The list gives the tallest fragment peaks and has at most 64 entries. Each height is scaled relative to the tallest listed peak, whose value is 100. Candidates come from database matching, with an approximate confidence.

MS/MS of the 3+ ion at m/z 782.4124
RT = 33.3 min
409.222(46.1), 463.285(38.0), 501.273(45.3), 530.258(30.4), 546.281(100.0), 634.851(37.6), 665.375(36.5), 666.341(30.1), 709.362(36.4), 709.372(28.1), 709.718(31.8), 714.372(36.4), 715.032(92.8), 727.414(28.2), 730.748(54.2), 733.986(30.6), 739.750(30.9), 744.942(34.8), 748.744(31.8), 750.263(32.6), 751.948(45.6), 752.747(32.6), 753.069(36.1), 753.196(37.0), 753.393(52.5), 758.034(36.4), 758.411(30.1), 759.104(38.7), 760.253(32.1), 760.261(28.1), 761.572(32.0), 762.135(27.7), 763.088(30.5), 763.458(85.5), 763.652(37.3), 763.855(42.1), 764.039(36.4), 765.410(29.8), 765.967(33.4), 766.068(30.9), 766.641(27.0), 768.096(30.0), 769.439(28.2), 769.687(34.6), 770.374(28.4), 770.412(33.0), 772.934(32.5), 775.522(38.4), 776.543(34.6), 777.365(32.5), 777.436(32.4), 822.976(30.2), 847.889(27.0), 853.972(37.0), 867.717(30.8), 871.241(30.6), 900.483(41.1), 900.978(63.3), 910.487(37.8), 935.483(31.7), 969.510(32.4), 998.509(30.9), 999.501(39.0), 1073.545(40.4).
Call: LASHHPADFTPAVHASLDKFLA, probability 45%; LASHHPADFTPAVHASLDKFIA, probability 45%
Neutral mass: 2344.215 Da
Matched peaks, assuming the first:
409.222(46.1) [b4], 463.285(38.0) [?], 501.273(45.3) [y9(2+)], 530.258(30.4) [b10-H2O(2+)], 546.281(100.0) [b5], 634.851(37.6) [y12(2+)], 665.375(36.5) [?], 666.341(30.1) [?], 709.362(36.4) [?], 709.372(28.1) [?], 709.718(31.8) [?], 714.372(36.4) [b7], 715.032(92.8) [?], 727.414(28.2) [?], 730.748(54.2) [?], 733.986(30.6) [?], 739.750(30.9) [?], 744.942(34.8) [?], 748.744(31.8) [?], 750.263(32.6) [?], 751.948(45.6) [?], 752.747(32.6) [?], 753.069(36.1) [?], 753.196(37.0) [?], 753.393(52.5) [?], 758.034(36.4) [?], 758.411(30.1) [?], 759.104(38.7) [?], 760.253(32.1) [?], 760.261(28.1) [?], 761.572(32.0) [?], 762.135(27.7) [?], 763.088(30.5) [?], 763.458(85.5) [?], 763.652(37.3) [?], 763.855(42.1) [?], 764.039(36.4) [?], 765.410(29.8) [?], 765.967(33.4) [?], 766.068(30.9) [?], 766.641(27.0) [?], 768.096(30.0) [?], 769.439(28.2) [?], 769.687(34.6) [?], 770.374(28.4) [?], 770.412(33.0) [?], 772.934(32.5) [?], 775.522(38.4) [?], 776.543(34.6) [?], 777.365(32.5) [?], 777.436(32.4) [?], 822.976(30.2) [?], 847.889(27.0) [?], 853.972(37.0) [?], 867.717(30.8) [?], 871.241(30.6) [?], 900.483(41.1) [y17(2+)], 900.978(63.3) [y17(2+)+i], 910.487(37.8) [?], 935.483(31.7) [?], 969.510(32.4) [?], 998.509(30.9) [b19(2+)], 999.501(39.0) [?], 1073.545(40.4) [?].

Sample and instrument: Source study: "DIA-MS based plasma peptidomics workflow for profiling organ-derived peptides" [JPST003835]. The sample was obtained from Mus musculus. Experimental condition: material: liver; extract: endogenous peptide extract. These are peptides measured without any protease digest. Spectra from timsTOF HT.